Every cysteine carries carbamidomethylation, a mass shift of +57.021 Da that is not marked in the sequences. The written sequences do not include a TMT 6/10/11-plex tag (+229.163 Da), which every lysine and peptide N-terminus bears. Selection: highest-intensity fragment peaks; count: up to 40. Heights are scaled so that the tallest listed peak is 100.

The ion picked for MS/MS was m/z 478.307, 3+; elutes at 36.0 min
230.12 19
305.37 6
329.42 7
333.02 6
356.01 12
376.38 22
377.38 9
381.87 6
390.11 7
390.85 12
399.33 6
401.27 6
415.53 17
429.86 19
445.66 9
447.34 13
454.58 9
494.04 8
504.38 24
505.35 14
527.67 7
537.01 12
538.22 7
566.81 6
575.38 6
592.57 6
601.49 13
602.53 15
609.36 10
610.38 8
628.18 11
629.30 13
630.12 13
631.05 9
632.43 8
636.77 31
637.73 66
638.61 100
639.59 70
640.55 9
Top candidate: AKAEQAK [highly likely, 90%]
Chemical formula: C55[13C]12H116N13[15N]3O17 | Calculated monoisotopic mass: 1431.9018 Da | Bond coverage: 4 of 6 | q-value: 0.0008 | Source protein: Triadin (Trdn, E9Q9K5) | Residues: 418-424 | Species: Mus musculus | Precursor neutral mass: 1431.899 Da | Order not shown by the fragments: K2-E4
Peak assignments: 376.38 [y(1)]; 429.86 [b(4)^2+]; 447.34 [y(2)]; 494.04 [b(5)^2+]; 575.38 [y(3)]; 566.81 [y(6)^2+]

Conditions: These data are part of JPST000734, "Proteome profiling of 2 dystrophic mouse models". The specimen is from Mus musculus. Sample conditions: strain: C57BL/6 background; material: tibialis anterior muscle; health: mixed: healthy and Duchenne muscular dystrophy models; time: 16 weeks of age; multiplexed genotypes: wild type, mdx, mdx52 (3 mice each). Proteins were subjected to digestion with trypsin. Instrument = Q Exactive; fragmentation = CID. Fragment tolerance: 0.5 m/z.